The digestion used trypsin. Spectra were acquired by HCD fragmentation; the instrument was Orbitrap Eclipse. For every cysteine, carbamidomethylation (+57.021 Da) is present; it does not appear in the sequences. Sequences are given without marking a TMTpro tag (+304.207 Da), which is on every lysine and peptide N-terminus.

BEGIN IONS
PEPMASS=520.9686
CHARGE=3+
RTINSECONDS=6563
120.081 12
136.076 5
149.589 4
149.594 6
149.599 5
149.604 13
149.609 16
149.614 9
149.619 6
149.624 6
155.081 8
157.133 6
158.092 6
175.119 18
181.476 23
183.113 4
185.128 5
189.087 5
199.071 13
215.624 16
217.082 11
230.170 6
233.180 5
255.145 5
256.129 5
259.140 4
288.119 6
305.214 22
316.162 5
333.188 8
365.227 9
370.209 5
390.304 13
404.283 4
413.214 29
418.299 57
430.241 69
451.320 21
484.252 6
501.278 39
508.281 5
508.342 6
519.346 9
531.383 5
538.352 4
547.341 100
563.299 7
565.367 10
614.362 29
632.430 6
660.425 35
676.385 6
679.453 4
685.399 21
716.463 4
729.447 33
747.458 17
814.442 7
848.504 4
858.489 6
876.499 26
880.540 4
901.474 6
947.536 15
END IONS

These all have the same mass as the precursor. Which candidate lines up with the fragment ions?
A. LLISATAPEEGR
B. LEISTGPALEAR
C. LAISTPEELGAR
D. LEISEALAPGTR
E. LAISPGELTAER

D

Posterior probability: 0.99
Interpreted peaks:
155.081,int PG
157.133,int AL-28
158.092,y1-17
175.119,y1
185.128,int AL
189.087,int SE-28
199.071,int SE-18
215.624,y4^2
217.082,int SE
256.129,int PGT
259.140,y2-17
288.119,int SEA
305.214,intact tag
316.162,y3-17
333.188,y3
390.304,a1
413.214,y4-17
418.299,b1
430.241,y4
484.252,y5-17
501.278,y5
519.346,a2
547.341,b2
563.299,y11-18^2
614.362,y6
632.430,a3
660.425,b3
685.399,y7
729.447,b4-18
747.458,b4
814.442,y8
848.504,a5
858.489,b5-18
876.499,b5
901.474,y9
947.536,b6